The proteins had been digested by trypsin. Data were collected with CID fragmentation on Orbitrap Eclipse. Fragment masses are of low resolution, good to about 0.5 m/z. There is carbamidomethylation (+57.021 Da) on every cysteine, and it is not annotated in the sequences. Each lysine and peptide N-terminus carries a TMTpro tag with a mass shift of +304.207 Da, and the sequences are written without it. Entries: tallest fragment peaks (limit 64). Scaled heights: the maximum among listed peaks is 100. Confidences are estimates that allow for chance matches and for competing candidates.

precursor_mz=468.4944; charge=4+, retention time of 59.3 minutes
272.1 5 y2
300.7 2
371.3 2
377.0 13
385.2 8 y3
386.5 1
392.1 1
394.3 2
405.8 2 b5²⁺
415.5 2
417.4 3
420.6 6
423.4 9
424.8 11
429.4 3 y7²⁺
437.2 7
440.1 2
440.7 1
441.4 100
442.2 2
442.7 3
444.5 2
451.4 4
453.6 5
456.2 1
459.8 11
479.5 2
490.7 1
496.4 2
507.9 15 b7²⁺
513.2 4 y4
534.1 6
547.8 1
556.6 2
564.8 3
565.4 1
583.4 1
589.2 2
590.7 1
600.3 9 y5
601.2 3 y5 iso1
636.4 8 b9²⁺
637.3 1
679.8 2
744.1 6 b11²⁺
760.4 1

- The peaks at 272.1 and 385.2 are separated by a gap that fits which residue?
  The peaks are 113.1 apart, matching leucine or isoleucine (L/I) with residue mass 113.1.

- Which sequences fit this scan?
  DHGPVFGPCSQLPR
Assignment confidence: very high
Alternative assignments: nothing close

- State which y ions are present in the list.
  y2, y3, y4, y5 and y7.

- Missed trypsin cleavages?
  It has none.

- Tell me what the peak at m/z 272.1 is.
  The ion observed at m/z 272.1 is y2. It represents the last 2 residues (PR), charge 1+.

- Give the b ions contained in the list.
  b5, b7, b9 and b11.